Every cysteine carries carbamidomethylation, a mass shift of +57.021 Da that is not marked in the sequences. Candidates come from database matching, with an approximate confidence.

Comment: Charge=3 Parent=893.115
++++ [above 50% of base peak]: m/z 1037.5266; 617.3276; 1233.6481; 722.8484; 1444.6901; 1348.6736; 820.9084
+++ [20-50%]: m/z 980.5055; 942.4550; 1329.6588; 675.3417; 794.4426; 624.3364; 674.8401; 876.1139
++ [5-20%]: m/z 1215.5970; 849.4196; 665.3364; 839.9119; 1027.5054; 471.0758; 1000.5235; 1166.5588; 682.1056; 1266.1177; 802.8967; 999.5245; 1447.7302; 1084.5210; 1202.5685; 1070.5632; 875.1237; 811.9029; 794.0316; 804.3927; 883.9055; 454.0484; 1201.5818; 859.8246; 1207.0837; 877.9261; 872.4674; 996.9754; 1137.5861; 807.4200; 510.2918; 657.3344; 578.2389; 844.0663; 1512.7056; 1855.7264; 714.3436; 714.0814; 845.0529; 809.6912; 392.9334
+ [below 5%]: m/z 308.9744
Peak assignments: y10+ = 1037.5266, y12++ = 617.3276, y12+ = 1233.6481, b13++ = 722.8484, b13+ = 1444.6901, y13+ = 1348.6736, b15++ = 820.9084, y9+ = 980.5055, b18++ = 942.4550, b12+ = 1329.6588, y13++ isotope = 675.3417, y7+ = 794.4426, y5+ = 624.3364, y13++ = 674.8401, b23++ = 1215.5970, b16++ = 849.4196, b12++ = 665.3364, y16++ = 839.9119, b20++ = 1027.5054, b9+ isotope = 1000.5235, b24++ = 1266.1177, b9+ = 999.5245, y14+ = 1447.7302, b21++ = 1084.5210, b10+ = 1070.5632, b15-H2O++ = 811.9029, y15++ = 804.3927, b23-NH3++ = 1207.0837, b17++ = 877.9261, y18++ = 996.9754, y4+ = 510.2918
Best candidate: KPLASSTWQACVDPVGGEGINYVTK (prob. 98%)
PTMs: only the fixed ones
Molecular formula: C118H185N31O38S
Calculated monoisotopic mass: 2676.3218 Da
Share of listed intensity explained: 81%
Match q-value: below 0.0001

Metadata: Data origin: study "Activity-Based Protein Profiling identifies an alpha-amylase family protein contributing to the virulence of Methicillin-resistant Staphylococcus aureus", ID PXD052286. The origin of the sample is Staphylococcus aureus. The sample: strain: USA300 JE2; material: cells; medium: tryptic soy agar with 100 mM MgCl2; time: 24 h growth; extract: streptavidin enrichment of probe-labelled proteins. Proteolytic enzyme: trypsin. Peptides were fragmented with CID and the spectra were recorded on LTQ Orbitrap.